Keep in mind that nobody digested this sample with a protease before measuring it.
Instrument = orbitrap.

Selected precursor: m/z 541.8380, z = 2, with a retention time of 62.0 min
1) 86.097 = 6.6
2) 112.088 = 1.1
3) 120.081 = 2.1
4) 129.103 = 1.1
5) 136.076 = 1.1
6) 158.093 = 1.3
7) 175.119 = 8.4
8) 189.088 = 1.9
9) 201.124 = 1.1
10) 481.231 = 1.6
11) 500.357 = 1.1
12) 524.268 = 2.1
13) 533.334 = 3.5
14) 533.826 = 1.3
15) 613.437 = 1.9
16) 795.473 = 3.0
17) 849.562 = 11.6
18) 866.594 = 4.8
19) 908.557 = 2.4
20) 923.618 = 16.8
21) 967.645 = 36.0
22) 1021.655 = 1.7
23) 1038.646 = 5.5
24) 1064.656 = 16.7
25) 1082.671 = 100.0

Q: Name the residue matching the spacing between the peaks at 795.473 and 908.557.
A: The two peaks differ by 113.084; this matches leucine or isoleucine (L/I), residue mass 113.084.

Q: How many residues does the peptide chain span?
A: The peptide has 9 residues.

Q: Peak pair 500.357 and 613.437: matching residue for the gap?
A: Observed 113.080, residue mass 113.084, matched to leucine or isoleucine (L/I).

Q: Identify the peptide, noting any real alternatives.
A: {"DTPRIVLIR": "99%"}

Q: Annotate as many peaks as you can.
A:
175.12: y1
500.36: y4
613.44: y5
866.59: y7
967.65: y8
795.47: b7
908.56: b8
158.09: y1-NH3
849.56: y7-NH3
189.09: a2
1082.67: precursor
86.10: Imm-L/I
112.09: Imm-R-NH3

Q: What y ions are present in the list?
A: y1, y4, y5, y7 and y8.